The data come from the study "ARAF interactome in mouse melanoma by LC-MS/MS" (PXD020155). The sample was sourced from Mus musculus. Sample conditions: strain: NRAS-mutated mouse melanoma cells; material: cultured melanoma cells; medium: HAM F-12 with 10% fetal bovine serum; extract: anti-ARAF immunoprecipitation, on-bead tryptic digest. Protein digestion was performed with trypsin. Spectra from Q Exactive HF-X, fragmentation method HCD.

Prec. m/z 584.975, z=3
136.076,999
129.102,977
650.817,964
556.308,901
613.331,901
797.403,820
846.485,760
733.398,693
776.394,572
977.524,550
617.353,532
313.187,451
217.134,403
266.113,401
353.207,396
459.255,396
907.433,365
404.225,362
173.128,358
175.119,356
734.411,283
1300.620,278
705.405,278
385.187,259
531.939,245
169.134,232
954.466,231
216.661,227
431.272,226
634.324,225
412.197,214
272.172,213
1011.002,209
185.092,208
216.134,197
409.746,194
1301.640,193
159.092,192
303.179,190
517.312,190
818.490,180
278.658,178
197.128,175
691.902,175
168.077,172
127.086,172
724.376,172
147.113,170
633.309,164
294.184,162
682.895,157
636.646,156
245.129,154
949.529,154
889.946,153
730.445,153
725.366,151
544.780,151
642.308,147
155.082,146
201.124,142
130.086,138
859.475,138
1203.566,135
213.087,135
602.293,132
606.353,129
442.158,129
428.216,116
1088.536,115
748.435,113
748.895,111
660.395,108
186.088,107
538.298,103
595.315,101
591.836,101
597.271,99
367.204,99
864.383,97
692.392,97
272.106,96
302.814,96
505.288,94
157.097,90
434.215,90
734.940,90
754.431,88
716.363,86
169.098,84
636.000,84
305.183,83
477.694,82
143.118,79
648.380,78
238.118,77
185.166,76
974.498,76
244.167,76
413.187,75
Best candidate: SLYRNVLMYGPPGTGK
Estimated confidence: 99%
Mods: none
Theoretical neutral mass: 1751.9029 Da
Backbone bonds with an ion: 10 of 15
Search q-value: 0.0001
Organism: Mus musculus
Order not fixed by the main ion series: S1-L2, Y3-N5, P12-G13, T14-G15
What each peak is:
m/z 129.102: y1-H2O
m/z 130.086: y1-NH3
m/z 136.076: imm. Y
m/z 147.113: y1
m/z 173.128: a2
m/z 201.124: b2
m/z 278.658: y6++
m/z 305.183: y3
m/z 367.204: b6++
m/z 434.215: internal-YRN
m/z 459.255: y5
m/z 538.298: y6-H2O
m/z 556.308: y6
m/z 595.315: y7-H2O
m/z 613.331: y7
m/z 634.324: b5
m/z 705.405: a6
m/z 733.398: b6
m/z 776.394: y8
m/z 818.490: a7
m/z 846.485: b7
m/z 907.433: y9
m/z 949.529: a8
m/z 977.524: b8